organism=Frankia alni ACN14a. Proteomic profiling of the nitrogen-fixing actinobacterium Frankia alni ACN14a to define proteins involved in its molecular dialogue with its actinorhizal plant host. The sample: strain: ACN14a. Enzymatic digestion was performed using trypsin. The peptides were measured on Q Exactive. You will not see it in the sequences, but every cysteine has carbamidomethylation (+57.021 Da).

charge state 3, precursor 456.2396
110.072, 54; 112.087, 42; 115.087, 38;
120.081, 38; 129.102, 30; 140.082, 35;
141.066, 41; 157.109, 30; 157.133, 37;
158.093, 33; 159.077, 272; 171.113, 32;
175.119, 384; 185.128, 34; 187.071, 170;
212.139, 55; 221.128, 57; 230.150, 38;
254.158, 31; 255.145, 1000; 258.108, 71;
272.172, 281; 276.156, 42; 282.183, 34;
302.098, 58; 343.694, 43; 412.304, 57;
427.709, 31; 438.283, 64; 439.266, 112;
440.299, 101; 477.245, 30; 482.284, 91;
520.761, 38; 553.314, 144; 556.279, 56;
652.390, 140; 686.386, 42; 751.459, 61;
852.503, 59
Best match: DADAAATVVAGIHR
Match confidence: almost certain, 99%
PTMs: none | Calculated monoisotopic mass: 1365.7001 Da | Error: -2.3 ppm | Explained intensity: 37% | Protein: Short-chain dehydrogenase/reductase (FRAAL6450, Q0RBV7) | Protein positions: 41-54 | Organism: Frankia alni | Measured neutral mass: 1365.697 Da | Order not fixed by the main ion series: D1-A2, V9-A10, G11-H13
Matched peaks: 175.119 y1 | 159.077 a2 | 187.071 b2 | 652.390 y6 | 482.284 y4 | 258.108 ADA internal | 751.459 y7 | 852.503 y8 | 302.098 b3 | 110.072 imm. H | 112.087 imm. R-NH3 | 158.093 y1-NH3 | 157.109 y1-H2O